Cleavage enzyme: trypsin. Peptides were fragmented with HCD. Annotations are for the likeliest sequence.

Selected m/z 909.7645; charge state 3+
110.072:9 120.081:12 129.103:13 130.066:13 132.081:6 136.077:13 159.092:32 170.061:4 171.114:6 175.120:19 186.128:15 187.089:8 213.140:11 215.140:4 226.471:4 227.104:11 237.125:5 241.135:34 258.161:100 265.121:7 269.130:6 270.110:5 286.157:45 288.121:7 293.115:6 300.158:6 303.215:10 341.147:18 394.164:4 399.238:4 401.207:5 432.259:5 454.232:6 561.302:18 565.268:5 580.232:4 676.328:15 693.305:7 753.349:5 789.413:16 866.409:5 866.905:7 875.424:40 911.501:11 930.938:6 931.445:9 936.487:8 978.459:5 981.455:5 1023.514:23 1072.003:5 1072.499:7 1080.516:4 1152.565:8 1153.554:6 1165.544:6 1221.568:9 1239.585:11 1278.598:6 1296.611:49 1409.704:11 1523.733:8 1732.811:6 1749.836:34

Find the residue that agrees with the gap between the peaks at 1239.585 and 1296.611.
The observed gap, 57.026, agrees with the residue mass of glycine (G), 57.021.

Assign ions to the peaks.
y1 +R (175.120), y2 +K (303.215), y3 +E (432.259), y4 +E (561.302), y5 +D (676.328), y6 +L (789.413), y7 +F (936.487), y8 +S (1023.514), y9 +E (1152.565), y10 +S (1239.585), y11 +G (1296.611), y12 +L (1409.704), y13 +N (1523.733), y15 +PE (1749.836), y15++ (875.424), y18++ +TYE (1072.003), y21++ +LGE (1221.568), b2 +WV (286.157), b3 +L (399.238), b8 (978.459), y11-H2O (1278.598), y15-NH3 (1732.811), y15-H2O++ (866.409), y15-NH3++ (866.905), y16-H2O++ (930.938), a2 (258.161), internal LG (171.114), internal EP (227.104), internal TY-CO (237.125), internal TY (265.121), internal GET-H2O (270.110), internal GET (288.121), internal YE (293.115), internal LGE (300.158), internal PEN (341.147), internal ETY (394.164), internal LGET (401.207), internal PENL (454.232), immonium F (120.081), immonium Y (136.077), immonium W (159.092), y16-H2O++ M+1 (931.445), y18++ M+1 (1072.499)

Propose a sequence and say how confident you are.
WVLGETYEPENLGSESFLDEEKR
Confidence: near certain, 99%

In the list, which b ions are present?
b2, b3 and b8.

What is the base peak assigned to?
You are looking at a2 at m/z 258.161, which corresponds to the first 2 residues (WV), charge 1+, minus CO.

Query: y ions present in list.
y1, y2, y3, y4, y5, y6, y7, y8, y9, y10, y11, y12, y13, y15, y18 and y21.

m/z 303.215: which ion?
The annotation at m/z 303.215 is y2, which stands for the last 2 residues (KR), charge 1+.